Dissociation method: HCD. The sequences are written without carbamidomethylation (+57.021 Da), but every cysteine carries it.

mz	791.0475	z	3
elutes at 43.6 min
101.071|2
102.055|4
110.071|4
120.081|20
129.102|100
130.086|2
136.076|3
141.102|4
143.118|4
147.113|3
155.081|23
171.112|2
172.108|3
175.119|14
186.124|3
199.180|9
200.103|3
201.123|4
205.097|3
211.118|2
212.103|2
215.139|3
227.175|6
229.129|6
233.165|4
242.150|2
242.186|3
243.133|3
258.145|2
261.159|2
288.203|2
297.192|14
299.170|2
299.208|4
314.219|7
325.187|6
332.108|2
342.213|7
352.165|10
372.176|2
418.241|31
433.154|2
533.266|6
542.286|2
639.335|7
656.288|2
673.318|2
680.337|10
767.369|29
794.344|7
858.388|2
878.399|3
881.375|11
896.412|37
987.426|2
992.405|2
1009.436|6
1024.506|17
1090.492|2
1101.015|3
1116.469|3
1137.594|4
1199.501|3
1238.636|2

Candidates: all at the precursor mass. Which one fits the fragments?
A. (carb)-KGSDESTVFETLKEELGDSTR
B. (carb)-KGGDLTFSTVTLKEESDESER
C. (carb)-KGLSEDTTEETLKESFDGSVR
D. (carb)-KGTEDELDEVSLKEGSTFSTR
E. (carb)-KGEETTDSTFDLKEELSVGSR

Candidate C. Looking at matched b and y ions, we get 3 for A, 3 for B, 13 for C, 3 for D and 5 for E.

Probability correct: 0.99
Fragment ions:
175.119,y1
418.241,y4
533.266,y5
680.337,y6
767.369,y7
896.412,y8
1024.506,y9
1137.594,y10
1238.636,y11
172.108,b1
229.129,b2
342.213,b3
673.318,b6
878.399,y8-18
211.118,b2-18
212.103,b2-17
325.187,b3-17
656.288,b6-17
858.388,b8-17
987.426,b9-17
1116.469,b10-17
1090.492,b20-17(2+)
314.219,a3
143.118,internal GL-28
171.112,internal GL
201.123,internal LS
215.139,internal TL
242.186,internal LK
258.145,internal KE
332.108,internal SED
433.154,internal SEDT
102.055,Imm-E
120.081,Imm-F